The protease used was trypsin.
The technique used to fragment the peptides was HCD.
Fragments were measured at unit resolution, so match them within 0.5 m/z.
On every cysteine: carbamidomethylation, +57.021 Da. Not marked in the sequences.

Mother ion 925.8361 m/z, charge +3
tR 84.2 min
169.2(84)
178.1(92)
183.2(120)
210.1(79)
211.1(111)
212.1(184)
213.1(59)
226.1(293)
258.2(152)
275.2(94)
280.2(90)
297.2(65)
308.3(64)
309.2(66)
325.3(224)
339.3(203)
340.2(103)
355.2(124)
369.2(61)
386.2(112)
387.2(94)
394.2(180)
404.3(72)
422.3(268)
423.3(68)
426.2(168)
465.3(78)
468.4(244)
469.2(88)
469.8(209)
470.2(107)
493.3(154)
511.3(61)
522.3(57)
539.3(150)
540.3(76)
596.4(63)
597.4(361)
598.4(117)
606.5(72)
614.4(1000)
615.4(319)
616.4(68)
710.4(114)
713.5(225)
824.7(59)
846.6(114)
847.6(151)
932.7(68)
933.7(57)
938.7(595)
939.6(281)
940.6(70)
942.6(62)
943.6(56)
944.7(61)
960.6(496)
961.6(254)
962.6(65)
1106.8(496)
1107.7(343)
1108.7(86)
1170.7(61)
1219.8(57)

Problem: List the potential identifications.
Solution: GGPPLPQEAIPLQEELPAPQVPIEQK (0.99)

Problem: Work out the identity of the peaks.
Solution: 614.4 (y5), 938.7 (y8), 960.6 (b10), 1106.8 (y10), 597.4 (y5-NH3), 1107.7 (y10 isotope), 615.4 (y5 isotope), 939.6 (y8 isotope), 422.3 (b5), 961.6 (b10 isotope), 713.5 (y6), 469.8 (y8 2+), 212.1 (b3), 258.2 (y2-NH3), 847.6 (b9), 598.4 (y5-NH3 isotope), 386.2 (y3-H2O), 275.2 (y2), 423.3 (b5 isotope), 932.7 (a10), 309.2 (b4), 596.4 (y5-H2O), 942.6 (b10-H2O), 1170.7 (b12), 1219.8 (y11)